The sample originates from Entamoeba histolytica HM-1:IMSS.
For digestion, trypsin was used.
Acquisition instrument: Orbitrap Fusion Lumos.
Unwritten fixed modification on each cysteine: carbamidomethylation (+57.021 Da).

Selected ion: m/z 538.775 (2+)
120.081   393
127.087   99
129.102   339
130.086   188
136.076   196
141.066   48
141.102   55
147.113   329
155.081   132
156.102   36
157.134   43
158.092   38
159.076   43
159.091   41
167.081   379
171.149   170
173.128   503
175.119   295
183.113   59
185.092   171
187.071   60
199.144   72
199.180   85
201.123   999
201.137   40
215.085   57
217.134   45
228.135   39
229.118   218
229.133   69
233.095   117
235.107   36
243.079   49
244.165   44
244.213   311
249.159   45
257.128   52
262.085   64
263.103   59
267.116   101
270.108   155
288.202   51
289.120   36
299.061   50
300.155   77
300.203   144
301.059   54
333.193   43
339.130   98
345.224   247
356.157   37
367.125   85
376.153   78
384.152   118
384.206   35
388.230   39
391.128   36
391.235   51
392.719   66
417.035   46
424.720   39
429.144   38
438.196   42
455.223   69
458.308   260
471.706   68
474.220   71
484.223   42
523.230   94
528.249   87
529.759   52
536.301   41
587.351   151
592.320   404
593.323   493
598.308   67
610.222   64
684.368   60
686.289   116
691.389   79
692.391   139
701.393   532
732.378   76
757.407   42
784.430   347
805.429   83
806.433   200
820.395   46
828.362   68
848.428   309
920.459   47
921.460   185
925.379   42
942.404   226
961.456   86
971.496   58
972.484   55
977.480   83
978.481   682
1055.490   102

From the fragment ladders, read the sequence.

The 2+ precursor at m/z 538.775 corresponds to a neutral mass of 1075.535 Da.

Start at 19.018 (water plus a proton) and follow the y series from the C-terminus:
y1 175.119: +156.101 = R
y2 288.202: +113.083 = L/I
y3 345.224: +57.022 = G
y4 458.308: +113.084 = L/I
y5 587.351: +129.043 = E
y6 701.393: +114.042 = N
y7 848.428: +147.035 = M(+15.99)
The gap from the last y ion to the whole peptide (MH+) is 228.11, which corresponds to a gap that may be D + L/I, or E + V (this step gives no order)

b series, read from the N-terminus, beginning at a proton (1.007):
b2 229.118: +228.111 = a gap that may be D + L/I, or E + V, or M + P (this step gives no order)
b3 376.153: +147.035 = M(+15.99)

Partial sequence: (228.111 Da)M[Oxidation]NELGLR. Mass does not tell L from I, so L stands for either.

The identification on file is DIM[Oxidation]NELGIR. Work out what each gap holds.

DI accounts for the 228.111 gap (calc. 228.111).
Total: 1075.533 Da calculated, 1075.535 Da from the precursor.

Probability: 99%
Fragment assignments: a2 201.123; y6 701.393; y7-CH4SO 784.430; y7 848.428; y1 175.119; y4 458.308; y3 345.224; b2 229.118; y5 587.351; b3 376.153; internal-ELG 300.155; y7-CH4SO²⁺ 392.719; y6-NH3 684.368; y2 288.202; y7²⁺ 424.720; y1-NH3 158.092; internal-M[Oxidation]NE 391.128